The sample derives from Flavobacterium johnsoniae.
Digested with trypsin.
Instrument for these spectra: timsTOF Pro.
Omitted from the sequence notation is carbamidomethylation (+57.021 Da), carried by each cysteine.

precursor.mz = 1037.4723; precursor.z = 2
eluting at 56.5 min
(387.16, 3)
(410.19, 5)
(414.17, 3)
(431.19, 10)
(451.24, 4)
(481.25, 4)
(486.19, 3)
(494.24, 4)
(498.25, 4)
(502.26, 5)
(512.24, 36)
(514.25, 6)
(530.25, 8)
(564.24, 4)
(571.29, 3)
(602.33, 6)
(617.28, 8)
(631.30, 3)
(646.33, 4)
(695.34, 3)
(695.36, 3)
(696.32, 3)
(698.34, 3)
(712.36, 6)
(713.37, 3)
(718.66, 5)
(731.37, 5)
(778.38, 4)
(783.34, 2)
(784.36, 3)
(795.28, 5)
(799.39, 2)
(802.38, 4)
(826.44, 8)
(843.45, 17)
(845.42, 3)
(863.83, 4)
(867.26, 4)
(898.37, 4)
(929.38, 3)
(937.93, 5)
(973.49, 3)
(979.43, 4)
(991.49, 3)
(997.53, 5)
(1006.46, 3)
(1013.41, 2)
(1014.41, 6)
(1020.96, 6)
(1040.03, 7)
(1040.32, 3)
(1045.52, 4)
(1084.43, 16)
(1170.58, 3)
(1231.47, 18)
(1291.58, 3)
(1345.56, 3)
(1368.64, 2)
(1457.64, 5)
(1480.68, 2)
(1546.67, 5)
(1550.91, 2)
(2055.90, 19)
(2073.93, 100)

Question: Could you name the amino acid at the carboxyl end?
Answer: It is lysine (K).

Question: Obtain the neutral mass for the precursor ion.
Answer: 2072.930 Da, where the mass equals 2 times (m/z − 1.00728).

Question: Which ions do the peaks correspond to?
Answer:
m/z 696.32: y5
m/z 783.34: y6
m/z 898.37: y7
m/z 1013.41: y8
m/z 1084.43: y9
m/z 1231.47: y10
m/z 1457.64: y12
m/z 431.19: b4
m/z 530.25: b5
m/z 617.28: b6
m/z 843.45: b8
m/z 1291.58: b12
m/z 1480.68: y13-64
m/z 414.17: b4-17
m/z 512.24: b5-18
m/z 712.36: b7-18
m/z 502.26: a5

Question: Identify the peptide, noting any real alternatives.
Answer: SNQTVSLIM[+15.9949]ADDSEYEQK (99%)

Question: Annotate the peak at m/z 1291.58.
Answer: m/z 1291.58: b12, the first 12 residues (SNQTVSLIMADD), charge 1+.

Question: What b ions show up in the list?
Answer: b4, b5, b6, b8 and b12.

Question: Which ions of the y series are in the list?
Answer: y5, y6, y7, y8, y9, y10 and y12.